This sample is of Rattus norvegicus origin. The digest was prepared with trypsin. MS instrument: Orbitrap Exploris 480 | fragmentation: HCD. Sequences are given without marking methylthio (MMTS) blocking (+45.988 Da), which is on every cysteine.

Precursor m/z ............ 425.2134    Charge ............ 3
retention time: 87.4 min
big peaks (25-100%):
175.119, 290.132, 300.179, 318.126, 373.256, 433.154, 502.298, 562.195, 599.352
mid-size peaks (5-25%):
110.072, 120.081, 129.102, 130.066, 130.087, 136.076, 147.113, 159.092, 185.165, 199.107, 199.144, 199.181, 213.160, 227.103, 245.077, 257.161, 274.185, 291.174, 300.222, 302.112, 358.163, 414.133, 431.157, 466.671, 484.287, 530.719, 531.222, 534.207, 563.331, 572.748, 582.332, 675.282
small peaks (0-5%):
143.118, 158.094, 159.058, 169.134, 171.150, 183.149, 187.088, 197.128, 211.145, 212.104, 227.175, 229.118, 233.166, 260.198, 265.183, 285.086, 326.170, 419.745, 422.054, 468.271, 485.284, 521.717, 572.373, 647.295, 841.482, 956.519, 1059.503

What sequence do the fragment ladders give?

The precursor appears at m/z 425.2134 with charge 3+; its neutral mass is 1272.618 Da.

The y ions, taken from the C-terminus, build up from water plus a proton (19.018):
y1 175.119: +156.101 = R
y2 274.185: +99.066 = V
y3 373.256: +99.071 = V
y4 502.298: +129.042 = E
y5 599.352: +97.054 = P
y7 841.482: +242.130 = a gap, perhaps E + L/I, or K + N
Subtracting the last y ion from MH+: 432.14 = a gap, left open

For the b series, read from the N-terminus and start from a proton (1.007):
b2 318.126: +317.119 = a gap, perhaps M + W
b3 433.154: +115.028 = D
b4 562.195: +129.041 = E
b5 675.282: +113.087 = L/I

That gives (317.119 Da)DELPEVVR; these steps do not settle the rest. Leu and Ile weigh the same, so both are written L.

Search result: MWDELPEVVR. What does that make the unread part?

317.119 Da is MW, whose residues add up to 317.120.
The peptide's calculated mass is 1272.617 Da.

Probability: 0.99
Labelled peaks: 158.094 y1-17; 159.092 imm. W; 171.150 VV-28 internal; 175.119 y1; 183.149 LP-28 internal; 199.107 PE-28 internal; 199.144 VV internal; 211.145 LP internal; 227.103 PE internal; 229.118 EV internal; 245.077 DE internal; 257.161 y2-17; 274.185 y2; 290.132 a2; 291.174 y5-18^2; 300.179 y5^2; 302.112 WD internal; 318.126 b2; 326.170 PEV internal; 358.163 DEL internal; 373.256 y3; 431.157 WDE internal; 433.154 b3; 484.287 y4-18; 502.298 y4; 562.195 b4; 582.332 y5-17; 599.352 y5; 675.282 b5; 841.482 y7